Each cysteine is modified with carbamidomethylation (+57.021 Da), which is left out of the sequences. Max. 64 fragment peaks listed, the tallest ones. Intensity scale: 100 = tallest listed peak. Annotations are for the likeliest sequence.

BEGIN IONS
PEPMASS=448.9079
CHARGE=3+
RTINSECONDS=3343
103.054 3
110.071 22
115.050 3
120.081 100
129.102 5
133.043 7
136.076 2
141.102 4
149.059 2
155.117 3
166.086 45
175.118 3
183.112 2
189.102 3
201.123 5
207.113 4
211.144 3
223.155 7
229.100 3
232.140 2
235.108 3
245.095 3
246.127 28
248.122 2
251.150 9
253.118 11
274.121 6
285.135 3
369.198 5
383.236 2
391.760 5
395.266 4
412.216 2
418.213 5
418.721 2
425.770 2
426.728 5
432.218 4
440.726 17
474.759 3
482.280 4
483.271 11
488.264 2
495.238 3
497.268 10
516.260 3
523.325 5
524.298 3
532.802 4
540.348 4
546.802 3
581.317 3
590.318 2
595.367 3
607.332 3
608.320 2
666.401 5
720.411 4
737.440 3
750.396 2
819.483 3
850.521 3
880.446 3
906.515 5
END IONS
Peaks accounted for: y1 +F 166.09 | y2 +S 253.12 | b2 +CL 274.12 | b3 +K[GG] 516.26 | b6 +QVH 880.45 | b6²⁺ 440.73 | b7²⁺ +L 497.27 | b8²⁺ +V 546.80 | b9²⁺ +S 590.32 | y2-H2O 235.11 | b9-H2O²⁺ 581.32 | a1 133.04 | a2 246.13 | a3 488.26 | int HL-CO 223.16 | int HL 251.15 | int K[GG]QVH 607.33 | imm. H 110.07 | imm. F 120.08
Sequence: CLK[GG]QVHLVSF
Match confidence: 0.99
Mods: a diglycine remnant of ubiquitin on K3
Molecular formula: C60H97N17O16S
Mass error: -0.1 ppm
Cleavages seen: 6 of 9
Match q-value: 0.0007
Species: Mus musculus
Neutral mass: 1343.702 Da
Order not shown by the fragments: C1-L2, Q4-H6

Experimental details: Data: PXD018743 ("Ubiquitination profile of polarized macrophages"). The sample material stems from Mus musculus. Sample conditions: material: macrophages; treatment: lipopolysaccharide; extract: K-ε-GG ubiquitin remnant peptide enrichment. Protease: trypsin. The fragmentation method was HCD, and the measurements were made on Q Exactive.